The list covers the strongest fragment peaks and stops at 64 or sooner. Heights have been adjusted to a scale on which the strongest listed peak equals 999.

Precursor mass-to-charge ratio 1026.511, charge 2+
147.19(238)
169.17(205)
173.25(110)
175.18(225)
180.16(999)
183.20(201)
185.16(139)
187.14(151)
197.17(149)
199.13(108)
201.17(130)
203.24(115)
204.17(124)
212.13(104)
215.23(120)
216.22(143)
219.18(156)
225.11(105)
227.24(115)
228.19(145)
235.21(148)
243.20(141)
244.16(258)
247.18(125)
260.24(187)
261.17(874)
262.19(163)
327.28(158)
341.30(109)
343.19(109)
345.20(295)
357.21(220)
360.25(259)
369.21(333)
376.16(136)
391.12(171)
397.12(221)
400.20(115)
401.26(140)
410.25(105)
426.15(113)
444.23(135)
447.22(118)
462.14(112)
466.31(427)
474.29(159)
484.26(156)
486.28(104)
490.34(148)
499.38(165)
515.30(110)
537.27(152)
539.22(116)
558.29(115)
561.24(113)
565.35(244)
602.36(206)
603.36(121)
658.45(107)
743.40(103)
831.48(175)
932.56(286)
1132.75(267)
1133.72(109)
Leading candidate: LM[Oxidation]VSSDGDVTVTNDGATILK (0.99)
Modified residues: oxidation on M2; Share of listed intensity explained: 25%; Bond coverage: 10 of 19; Protein: T-complex protein 1 subunit epsilon (409825, A0A7M7R401); Residues: 61-80; Protein's organism: Apis mellifera; Neutral mass: 2051.007 Da; Residues the ladder does not order: L1-M2, S5-V9, T10-V11, N13-D14, G15-A16, T17-I18
Peaks accounted for: y1 at 147.19, b2-H2O or y2-NH3 at 243.20, y2 at 260.24, b2 at 261.17, b3 at 360.25, b4 at 447.22, y4 at 474.29, y6 at 602.36, y8 at 831.48, y9 at 932.56, y11 at 1132.75, y11 isotope at 1133.72

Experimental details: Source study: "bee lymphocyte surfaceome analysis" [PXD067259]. Sample organism: Apis mellifera. Peptides were generated by digestion with trypsin. The measurements used Orbitrap Exploris 240 as the mass spectrometer and HCD for fragmentation. Fragments were measured at unit resolution, so match them within 0.5 m/z.